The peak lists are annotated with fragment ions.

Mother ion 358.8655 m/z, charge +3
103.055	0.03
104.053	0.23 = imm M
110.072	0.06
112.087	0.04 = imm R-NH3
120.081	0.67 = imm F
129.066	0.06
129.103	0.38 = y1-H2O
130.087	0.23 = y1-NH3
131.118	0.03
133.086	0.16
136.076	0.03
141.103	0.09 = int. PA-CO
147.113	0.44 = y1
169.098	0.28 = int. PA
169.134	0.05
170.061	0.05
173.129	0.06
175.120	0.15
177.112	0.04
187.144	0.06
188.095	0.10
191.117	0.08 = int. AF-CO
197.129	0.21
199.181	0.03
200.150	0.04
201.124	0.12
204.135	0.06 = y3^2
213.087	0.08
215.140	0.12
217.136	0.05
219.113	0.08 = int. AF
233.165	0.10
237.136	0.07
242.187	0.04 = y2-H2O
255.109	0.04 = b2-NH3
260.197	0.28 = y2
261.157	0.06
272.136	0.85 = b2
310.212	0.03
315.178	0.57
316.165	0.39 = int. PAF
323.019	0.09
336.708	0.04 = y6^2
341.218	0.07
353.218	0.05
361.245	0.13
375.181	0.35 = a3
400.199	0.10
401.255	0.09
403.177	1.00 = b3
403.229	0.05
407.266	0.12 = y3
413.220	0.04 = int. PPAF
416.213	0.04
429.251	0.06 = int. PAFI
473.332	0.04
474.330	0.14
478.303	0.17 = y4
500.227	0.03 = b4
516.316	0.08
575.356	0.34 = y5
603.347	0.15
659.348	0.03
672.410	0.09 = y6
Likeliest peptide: RDMPPAFIK
Certainty: secure
Modifications: none; Molecular formula: C49H79N13O12S; Monoisotopic mass: 1073.5692 Da; Error: +5.1 ppm; Explained intensity: 65%; Bond coverage: 7 of 8; Organism: Homo sapiens; Order taken from the database: R1-D2

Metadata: Taxon: Homo sapiens. Sample conditions: material: cell line; strain: IGROV1CP. The proteins underwent trypsin digestion. Fragmentation method: HCD.